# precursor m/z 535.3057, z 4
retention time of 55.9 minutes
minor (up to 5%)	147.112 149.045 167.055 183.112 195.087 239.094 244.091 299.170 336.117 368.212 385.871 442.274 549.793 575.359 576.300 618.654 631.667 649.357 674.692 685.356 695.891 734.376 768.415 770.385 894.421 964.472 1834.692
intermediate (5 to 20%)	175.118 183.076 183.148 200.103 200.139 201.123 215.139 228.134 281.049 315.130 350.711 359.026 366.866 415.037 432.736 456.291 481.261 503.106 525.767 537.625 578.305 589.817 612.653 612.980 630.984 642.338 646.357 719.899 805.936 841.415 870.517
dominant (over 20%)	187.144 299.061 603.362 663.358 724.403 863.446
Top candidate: SRVLFPLGLGHAAEYVRPR - high, 99%
Modifications: none | Molecular formula: C98H156N30O24 | Monoisotopic mass: 2137.1909 Da | Matched intensity: 21% | Source protein: Ubiquinone biosynthesis monooxygenase COQ6, mitochondrial (COQ6, Q9Y2Z9) | Organism: Homo sapiens | Observed mass: 2137.194 Da
Fragment assignments: y1 = 175.118; y8²⁺ = 481.261; y9²⁺ = 549.793; y9³⁺ = 366.866; y10²⁺ = 578.305; y10³⁺ = 385.871; y12²⁺ = 663.358; y13²⁺ = 719.899; y14²⁺ = 768.415; b4 = 456.291; b5 = 603.362; b6²⁺ = 350.711; b8 = 870.517; internal-GLG = 228.134

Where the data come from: Sampled organism(s): Homo sapiens. Sample details: strain: HEK293; material: cell lysate; extract: GFP-Trap affinity pull-down. Cleavage enzyme: trypsin. MS/MS on Q Exactive HF-X, fragmentation by HCD.